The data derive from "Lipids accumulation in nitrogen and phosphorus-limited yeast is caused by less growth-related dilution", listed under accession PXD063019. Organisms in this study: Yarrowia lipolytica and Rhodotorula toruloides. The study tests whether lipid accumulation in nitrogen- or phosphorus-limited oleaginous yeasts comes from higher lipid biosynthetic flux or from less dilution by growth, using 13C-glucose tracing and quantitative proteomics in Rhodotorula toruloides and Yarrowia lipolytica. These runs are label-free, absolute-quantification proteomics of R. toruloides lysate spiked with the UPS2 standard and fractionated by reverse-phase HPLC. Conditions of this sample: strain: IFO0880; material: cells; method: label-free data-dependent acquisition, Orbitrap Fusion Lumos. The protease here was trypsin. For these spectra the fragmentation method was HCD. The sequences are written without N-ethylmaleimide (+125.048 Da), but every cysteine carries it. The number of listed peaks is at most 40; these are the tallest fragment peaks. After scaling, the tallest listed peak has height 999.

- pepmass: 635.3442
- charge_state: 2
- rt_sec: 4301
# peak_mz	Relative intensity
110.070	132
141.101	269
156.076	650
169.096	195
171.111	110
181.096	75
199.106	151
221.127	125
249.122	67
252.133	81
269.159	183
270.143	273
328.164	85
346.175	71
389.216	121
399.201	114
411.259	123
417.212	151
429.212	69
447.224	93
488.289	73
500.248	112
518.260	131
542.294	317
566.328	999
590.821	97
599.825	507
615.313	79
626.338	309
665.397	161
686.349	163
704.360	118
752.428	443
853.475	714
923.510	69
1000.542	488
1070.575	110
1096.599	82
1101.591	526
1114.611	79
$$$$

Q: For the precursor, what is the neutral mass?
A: Result 1268.674 Da; calc: (m/z − 1.00728) × 2.

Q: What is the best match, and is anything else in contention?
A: APTFTSVPSLLH
Reliability: very high, 99%

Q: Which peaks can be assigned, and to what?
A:
| m/z | ion |
|---|---|
| 110.07 | imm H |
| 141.10 | a2 |
| 156.08 | y1 |
| 169.10 | b2 |
| 171.11 | internal PT-CO |
| 181.10 | internal PT-H2O |
| 199.11 | internal PT |
| 221.13 | internal TF-CO |
| 249.12 | internal TF |
| 252.13 | b3-H2O |
| 269.16 | y2 |
| 270.14 | b3 |
| 328.16 | internal PTF-H2O |
| 346.18 | internal PTF |
| 389.22 | a4 |
| 399.20 | b4-H2O |
| 411.26 | internal PSLL |
| 417.21 | b4 |
| 447.22 | internal PTFT |
| 500.25 | b5-H2O |
| 518.26 | b5 |
| 542.29 | y10-H2O++ |
| 566.33 | y5 |
| 590.82 | y11-H2O++ |
| 599.83 | y11++ |
| 626.34 | prec-H2O++ |
| 665.40 | y6 |
| 686.35 | b7-H2O |
| 704.36 | b7 |
| 752.43 | y7 |
| 853.48 | y8 |
| 1000.54 | y9 |
| 1096.60 | b11-H2O |
| 1101.59 | y10 |
| 1114.61 | b11 |

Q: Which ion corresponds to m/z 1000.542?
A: Peak at m/z 1000.542, assigned y9: the last 9 residues (FTSVPSLLH), charge 1+.

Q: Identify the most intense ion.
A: For m/z 566.328, the assignment is y5: the last 5 residues (PSLLH), charge 1+.

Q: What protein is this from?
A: Pre-mRNA-processing factor 19 (FGENESH: predicted gene_1.769, A0A0K3C7T7, Rhodotorula toruloides), residues 68 to 79; the same sequence is also encoded elsewhere (other genes: 3).

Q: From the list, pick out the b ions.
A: b2, b3, b4, b5, b7 and b11.